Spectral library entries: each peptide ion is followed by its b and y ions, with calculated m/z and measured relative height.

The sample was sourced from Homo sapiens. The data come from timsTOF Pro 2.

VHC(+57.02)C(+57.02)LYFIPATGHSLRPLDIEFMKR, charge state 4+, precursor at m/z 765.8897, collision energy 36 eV
833.343 | 999 = b6
490.710 | 913 = b7 2+
1041.070 | 913 = y18 2+
984.528 | 879 = y17 2+
417.175 | 827 = b6 2+
980.412 | 396 = b7
1114.604 | 396 = y19 2+
1093.496 | 379 = b8
557.196 | 190 = b4

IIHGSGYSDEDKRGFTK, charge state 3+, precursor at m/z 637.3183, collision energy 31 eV
745.350 | 999 = y13 2+
490.762 | 914 = y8 2+
508.288 | 914 = b5
452.250 | 847 = y4
701.833 | 830 = y12 2+
364.234 | 779 = b3
773.860 | 745 = y14 2+
1302.596 | 728 = b12
426.240 | 694 = y7 2+
842.390 | 576 = y15 2+
736.446 | 406 = y6
465.719 | 390 = b9 2+
368.727 | 372 = y6 2+
421.256 | 186 = b4
851.473 | 169 = y7

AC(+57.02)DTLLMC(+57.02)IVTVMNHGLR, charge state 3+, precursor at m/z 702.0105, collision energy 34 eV
596.326 | 999 = y5
927.483 | 881 = y8
727.367 | 827 = y6
448.150 | 752 = b4
936.978 | 730 = y16 2+
513.779 | 709 = y9 2+
772.399 | 709 = y13 2+
650.337 | 537 = y11 2+
715.857 | 526 = y12 2+
482.283 | 516 = y4
1299.666 | 516 = y11
1430.707 | 505 = y12
347.102 | 483 = b3
1026.551 | 462 = y9
1016.994 | 398 = y17 2+
364.187 | 376 = y6 2+
674.318 | 376 = b6
464.245 | 344 = y8 2+
828.941 | 258 = y14 2+
561.234 | 247 = b5
826.435 | 247 = y7
1078.473 | 247 = b9
570.321 | 236 = y10 2+
879.465 | 236 = y15 2+
1543.791 | 236 = y13
345.224 | 226 = y3
232.075 | 118 = b2
413.721 | 118 = y7 2+
1139.635 | 118 = y10
805.358 | 107 = b7

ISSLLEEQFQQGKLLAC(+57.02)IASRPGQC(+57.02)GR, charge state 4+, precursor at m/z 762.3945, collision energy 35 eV
288.155 | 999 = b3
514.324 | 972 = b5
1267.124 | 799 = y22 2+
631.298 | 679 = y11 2+
872.459 | 599 = y16 2+
1074.052 | 599 = y19 2+
666.817 | 493 = y12 2+
520.230 | 426 = y4
723.359 | 413 = y13 2+
459.222 | 373 = y8 2+
1138.081 | 373 = y20 2+
401.239 | 346 = b4
643.366 | 346 = b6
772.409 | 306 = b7
1047.536 | 306 = b9
893.491 | 293 = b16 2+
936.488 | 280 = y17 2+
551.283 | 173 = y10 2+
779.901 | 160 = y14 2+
801.430 | 160 = b14 2+
1000.517 | 146 = y18 2+
674.304 | 133 = y6
973.506 | 133 = b17 2+

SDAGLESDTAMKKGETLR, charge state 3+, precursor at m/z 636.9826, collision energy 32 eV
733.369 | 999 = y13 2+
389.251 | 623 = y3
668.848 | 572 = y12 2+
575.315 | 521 = y5
567.819 | 470 = y10 2+
625.332 | 470 = y11 2+
573.251 | 427 = b6
789.911 | 410 = y14 2+
703.410 | 376 = y6
818.422 | 367 = y15 2+
481.776 | 333 = y8 2+
853.941 | 213 = y16 2+
274.103 | 205 = b3
1033.582 | 205 = y9
331.125 | 196 = b4
444.209 | 196 = b5
518.293 | 196 = y4
962.545 | 196 = y8
203.066 | 102 = b2
911.454 | 94 = y17 2+
1249.657 | 85 = y11
1336.689 | 85 = y12

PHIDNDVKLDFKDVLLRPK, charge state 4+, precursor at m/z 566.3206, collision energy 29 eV
725.503 | 999 = y6
400.267 | 939 = y3
840.530 | 893 = y7
692.300 | 833 = b6
574.291 | 818 = b10 2+
615.864 | 681 = y10 2+
463.230 | 666 = b4
647.825 | 651 = b11 2+
558.350 | 620 = y9 2+
626.435 | 545 = y5
672.406 | 424 = y11 2+
513.351 | 394 = y4
235.119 | 363 = b2
736.453 | 333 = y12 2+
843.501 | 197 = y14 2+
791.368 | 151 = b7

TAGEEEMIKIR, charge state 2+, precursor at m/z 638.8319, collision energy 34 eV
529.382 | 999 = y4
1104.572 | 799 = y9
660.423 | 599 = y5
359.156 | 488 = b4
288.203 | 322 = y2
789.465 | 255 = y6
748.282 | 244 = b7
1175.609 | 233 = y10
416.298 | 122 = y3
918.508 | 122 = y7
488.199 | 111 = b5

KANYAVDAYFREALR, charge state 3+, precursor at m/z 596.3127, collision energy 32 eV
513.280 | 999 = y8 2+
794.399 | 816 = y13 2+
655.846 | 581 = y11 2+
620.328 | 571 = y10 2+
477.246 | 540 = b4
570.793 | 540 = y9 2+
548.283 | 510 = b5
829.918 | 479 = y14 2+
737.378 | 265 = y12 2+
288.203 | 153 = y2

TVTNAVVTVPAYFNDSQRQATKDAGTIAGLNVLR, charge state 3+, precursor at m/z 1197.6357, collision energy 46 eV
1403.236 | 999 = y26 2+
1353.702 | 952 = y25 2+
586.320 | 859 = b6
487.251 | 687 = b5
750.431 | 687 = y15 2+
1503.294 | 500 = y28 2+
501.314 | 359 = y4
786.436 | 359 = b8
685.388 | 156 = b7

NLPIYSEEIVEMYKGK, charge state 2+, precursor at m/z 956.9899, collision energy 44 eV
332.229 | 999 = y3
601.334 | 764 = b5
626.333 | 691 = y5
1287.647 | 617 = b11
946.452 | 588 = b8
495.293 | 573 = y4
967.528 | 529 = y8
1312.645 | 500 = y11
1418.687 | 500 = b12
438.271 | 455 = b4
1059.536 | 441 = b9
755.376 | 367 = y6
1225.613 | 353 = y10
325.187 | 323 = b3
1475.709 | 323 = y12
228.134 | 309 = b2
1158.604 | 309 = b10
854.444 | 191 = y7
688.366 | 162 = b6
1685.845 | 147 = y14